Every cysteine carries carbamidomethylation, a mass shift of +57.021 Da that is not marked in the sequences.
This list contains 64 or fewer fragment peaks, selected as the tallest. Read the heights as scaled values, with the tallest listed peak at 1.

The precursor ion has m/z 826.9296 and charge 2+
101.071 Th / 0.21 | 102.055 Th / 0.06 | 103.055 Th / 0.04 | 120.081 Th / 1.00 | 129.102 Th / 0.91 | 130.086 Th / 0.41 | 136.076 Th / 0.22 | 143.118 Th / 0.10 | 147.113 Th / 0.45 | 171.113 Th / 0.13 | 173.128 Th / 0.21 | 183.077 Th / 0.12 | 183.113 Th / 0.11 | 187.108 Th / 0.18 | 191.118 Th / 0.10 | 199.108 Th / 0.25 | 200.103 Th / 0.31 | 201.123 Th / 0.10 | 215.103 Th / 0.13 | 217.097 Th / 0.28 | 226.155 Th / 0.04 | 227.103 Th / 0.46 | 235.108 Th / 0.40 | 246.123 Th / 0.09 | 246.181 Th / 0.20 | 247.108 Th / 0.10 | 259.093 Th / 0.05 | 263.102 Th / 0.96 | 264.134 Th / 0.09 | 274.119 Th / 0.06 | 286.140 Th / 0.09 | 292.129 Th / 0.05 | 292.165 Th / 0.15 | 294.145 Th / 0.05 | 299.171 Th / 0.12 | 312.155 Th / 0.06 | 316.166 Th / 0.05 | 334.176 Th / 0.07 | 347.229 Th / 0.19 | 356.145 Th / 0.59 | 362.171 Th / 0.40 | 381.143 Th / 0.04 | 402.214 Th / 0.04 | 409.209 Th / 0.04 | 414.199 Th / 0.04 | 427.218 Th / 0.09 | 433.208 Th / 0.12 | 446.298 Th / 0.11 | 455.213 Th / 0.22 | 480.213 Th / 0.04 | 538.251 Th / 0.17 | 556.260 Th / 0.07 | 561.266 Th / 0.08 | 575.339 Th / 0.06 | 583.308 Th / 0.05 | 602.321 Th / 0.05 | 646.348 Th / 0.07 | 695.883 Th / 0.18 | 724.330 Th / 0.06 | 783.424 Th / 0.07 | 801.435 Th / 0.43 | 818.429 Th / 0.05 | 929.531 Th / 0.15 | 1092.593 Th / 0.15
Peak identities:
mz,ion
101.071,immonium Q
102.055,immonium E
120.081,immonium F
129.102,y(1)-H2O
130.086,y(1)-NH3
136.076,immonium Y
143.118,int. VA-CO
147.113,y(1)
171.113,int. VA
173.128,int. VT-CO
183.113,int. VT-H2O
187.108,int. DV-CO
199.108,int. PE-CO
200.103,int. AQ
201.123,int. VT
215.103,int. DV
226.155,int. KP
227.103,int. PE
235.108,a(2)
246.181,y(2)
259.093,int. EE
263.102,b(2)
264.134,int. QY-CO
286.140,int. DVA
292.129,int. QY
292.165,int. YK
299.171,int. VAQ
334.176,a(3)
347.229,y(3)
356.145,int. PEE
362.171,b(3)
414.199,int. DVAQ
433.208,b(4)
446.298,y(4)
455.213,int. PEEV
556.260,int. PEEVT
561.266,b(5)
575.339,y(5)
602.321,y(10)-NH3 2+
646.348,y(11) 2+
695.883,y(12) 2+
724.330,b(6)
783.424,y(7)-H2O
801.435,y(7)
929.531,y(8)
1092.593,y(9)
Proposed peptide: FDVAQYKPEEVTVK
Confidence: high
Formula: C76H117N17O24 | Calculated mass: 1651.8457 Da | Precursor mass error: -0.7 ppm | Explained intensity: 88% | Bonds covered: 11 of 13 | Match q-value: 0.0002 | Taxon: Brugia malayi | Neutral mass: 1651.845 Da

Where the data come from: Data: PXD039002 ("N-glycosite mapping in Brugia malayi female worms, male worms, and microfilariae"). The sample was obtained from Brugia malayi. The sample: material: microfilariae; time: microfilariae; treatment: PNGase F deglycosylation in 18O water; extract: total tryptic peptides (no enrichment). Proteolysis: trypsin. Instrument: Q Exactive, HCD.